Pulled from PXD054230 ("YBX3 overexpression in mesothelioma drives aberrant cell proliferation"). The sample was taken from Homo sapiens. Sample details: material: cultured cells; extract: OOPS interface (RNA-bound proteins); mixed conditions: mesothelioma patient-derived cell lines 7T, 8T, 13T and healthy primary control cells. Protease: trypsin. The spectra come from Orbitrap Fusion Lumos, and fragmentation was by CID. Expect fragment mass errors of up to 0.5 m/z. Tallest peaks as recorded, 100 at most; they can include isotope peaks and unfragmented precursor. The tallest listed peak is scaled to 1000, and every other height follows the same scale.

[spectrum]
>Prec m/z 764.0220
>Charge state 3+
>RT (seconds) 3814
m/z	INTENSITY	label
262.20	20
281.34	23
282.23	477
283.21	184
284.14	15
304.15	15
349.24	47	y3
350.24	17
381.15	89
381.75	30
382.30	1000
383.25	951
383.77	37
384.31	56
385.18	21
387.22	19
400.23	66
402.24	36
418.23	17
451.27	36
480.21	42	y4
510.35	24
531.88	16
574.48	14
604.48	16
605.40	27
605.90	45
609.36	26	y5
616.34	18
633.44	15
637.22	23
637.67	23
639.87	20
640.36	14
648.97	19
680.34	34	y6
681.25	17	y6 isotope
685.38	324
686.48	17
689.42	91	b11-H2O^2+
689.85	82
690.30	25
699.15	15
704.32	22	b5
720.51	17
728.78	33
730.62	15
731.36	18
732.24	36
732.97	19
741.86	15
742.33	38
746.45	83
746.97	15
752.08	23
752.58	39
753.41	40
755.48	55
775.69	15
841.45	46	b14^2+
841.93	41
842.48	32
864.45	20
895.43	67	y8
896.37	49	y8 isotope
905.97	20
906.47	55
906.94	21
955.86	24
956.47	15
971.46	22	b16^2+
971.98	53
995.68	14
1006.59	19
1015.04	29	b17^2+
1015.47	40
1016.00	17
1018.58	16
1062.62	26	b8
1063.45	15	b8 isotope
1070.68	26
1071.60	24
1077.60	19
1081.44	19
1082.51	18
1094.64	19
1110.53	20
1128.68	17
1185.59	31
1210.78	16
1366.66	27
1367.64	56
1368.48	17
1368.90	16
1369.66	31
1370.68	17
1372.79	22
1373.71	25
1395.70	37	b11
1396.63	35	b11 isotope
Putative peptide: [TMTpro]-AAN[Deamidated]AAENDFSVSQAEMSSR
Reliability: 80%
Neutral mass: 2289.044 Da